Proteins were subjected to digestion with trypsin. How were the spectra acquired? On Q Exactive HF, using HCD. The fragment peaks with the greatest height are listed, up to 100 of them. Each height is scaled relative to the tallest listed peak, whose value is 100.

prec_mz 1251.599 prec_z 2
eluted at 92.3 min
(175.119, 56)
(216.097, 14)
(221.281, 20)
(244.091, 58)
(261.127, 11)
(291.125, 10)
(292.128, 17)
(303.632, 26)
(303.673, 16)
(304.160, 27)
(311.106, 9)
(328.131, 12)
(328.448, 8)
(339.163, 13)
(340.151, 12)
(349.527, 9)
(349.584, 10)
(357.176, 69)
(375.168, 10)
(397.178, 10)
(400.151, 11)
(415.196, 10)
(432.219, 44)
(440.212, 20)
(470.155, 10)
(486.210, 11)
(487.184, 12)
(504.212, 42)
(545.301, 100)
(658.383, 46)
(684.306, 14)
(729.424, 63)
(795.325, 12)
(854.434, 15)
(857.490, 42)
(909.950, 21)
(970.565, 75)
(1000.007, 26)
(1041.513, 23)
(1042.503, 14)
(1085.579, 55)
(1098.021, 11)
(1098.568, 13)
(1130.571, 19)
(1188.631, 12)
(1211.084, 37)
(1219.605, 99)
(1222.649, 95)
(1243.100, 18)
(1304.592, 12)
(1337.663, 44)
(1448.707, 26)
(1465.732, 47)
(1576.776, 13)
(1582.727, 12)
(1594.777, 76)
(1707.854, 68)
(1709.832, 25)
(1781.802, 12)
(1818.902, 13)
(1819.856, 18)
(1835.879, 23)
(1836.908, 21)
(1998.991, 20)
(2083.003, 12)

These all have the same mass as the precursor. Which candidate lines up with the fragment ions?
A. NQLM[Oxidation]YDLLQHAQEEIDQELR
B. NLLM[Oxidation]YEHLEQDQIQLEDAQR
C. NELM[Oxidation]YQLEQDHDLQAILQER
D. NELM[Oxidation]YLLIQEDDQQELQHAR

C, NELM[Oxidation]YQLEQDHDLQAILQER.

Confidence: 99%
Peak identities: 175.119 [y1] | 216.097 [a2] | 244.091 [b2] | 261.127 [LM[Oxidation] internal] | 292.128 [YQ internal] | 304.160 [y2] | 311.106 [M[Oxidation]Y internal] | 339.163 [b3-H2O] | 340.151 [b3-NH3] | 357.176 [b3] | 415.196 [y3-NH3] | 432.219 [y3] | 440.212 [b4-CH4SO] | 487.184 [b4-NH3] | 504.212 [b4] | 545.301 [y4] | 658.383 [y5] | 729.424 [y6] | 795.325 [b6] | 854.434 [y14++] | 857.490 [y7] | 909.950 [y15-NH3++] | 970.565 [y8] | 1000.007 [y16++] | 1085.579 [y9] | 1219.605 [p-CH4SO++] | 1222.649 [y10] | 1243.100 [p-NH3++] | 1337.663 [y11] | 1448.707 [y12-NH3] | 1465.732 [y12] | 1576.776 [y13-H2O] | 1594.777 [y13] | 1707.854 [y14] | 1818.902 [y15-NH3] | 1998.991 [y16]